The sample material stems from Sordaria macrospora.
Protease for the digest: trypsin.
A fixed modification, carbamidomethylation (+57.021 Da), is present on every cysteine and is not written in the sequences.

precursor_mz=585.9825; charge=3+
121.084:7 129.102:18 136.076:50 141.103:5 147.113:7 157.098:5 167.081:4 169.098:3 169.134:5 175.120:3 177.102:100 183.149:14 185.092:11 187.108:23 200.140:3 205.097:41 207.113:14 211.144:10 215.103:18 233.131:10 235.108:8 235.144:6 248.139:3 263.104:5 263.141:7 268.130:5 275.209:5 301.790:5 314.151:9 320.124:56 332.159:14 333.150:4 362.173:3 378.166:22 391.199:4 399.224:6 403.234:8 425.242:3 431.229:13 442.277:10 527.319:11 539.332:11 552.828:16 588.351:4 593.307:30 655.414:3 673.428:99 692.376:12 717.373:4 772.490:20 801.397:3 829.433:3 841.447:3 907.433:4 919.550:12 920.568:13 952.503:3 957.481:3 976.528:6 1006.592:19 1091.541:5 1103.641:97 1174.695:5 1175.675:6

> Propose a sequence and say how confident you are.
GFDVYAPSFVPTSLKK, 99%

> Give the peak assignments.
* 147.113 = y1
* 275.209 = y2
* 673.428 = y6
* 772.490 = y7
* 919.550 = y8
* 1006.592 = y9
* 1103.641 = y10
* 1174.695 = y11
* 205.097 = b2
* 320.124 = b3
* 129.102 = y1-H2O
* 655.414 = y6-H2O
* 841.447 = y15-NH3^2
* 177.102 = a2
* 141.103 = internal AP-CO
* 157.098 = internal PS-CO
* 167.081 = internal PS-H2O
* 169.098 = internal AP
* 185.092 = internal PS
* 187.108 = internal DV-CO
* 207.113 = internal YA-CO
* 215.103 = internal DV
* 235.108 = internal YA
* 235.144 = internal VY-CO
* 263.104 = internal FD
* 263.141 = internal VY
* 332.159 = internal YAP
* 362.173 = internal FDV
* 378.166 = internal DVY
* 399.224 = internal PTSL
* 431.229 = internal VYAP
* 527.319 = internal PTSLK
* 136.076 = Imm-Y

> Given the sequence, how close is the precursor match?
Error in ppm: +0.8 (calculated m/z 585.9821).

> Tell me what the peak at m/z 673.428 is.
Assignment for m/z 673.428: y6, i.e. the last 6 residues (PTSLKK), charge 1+.

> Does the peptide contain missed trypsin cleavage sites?
1 missed: after K15.

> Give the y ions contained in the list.
y1, y2, y6, y7, y8, y9, y10 and y11.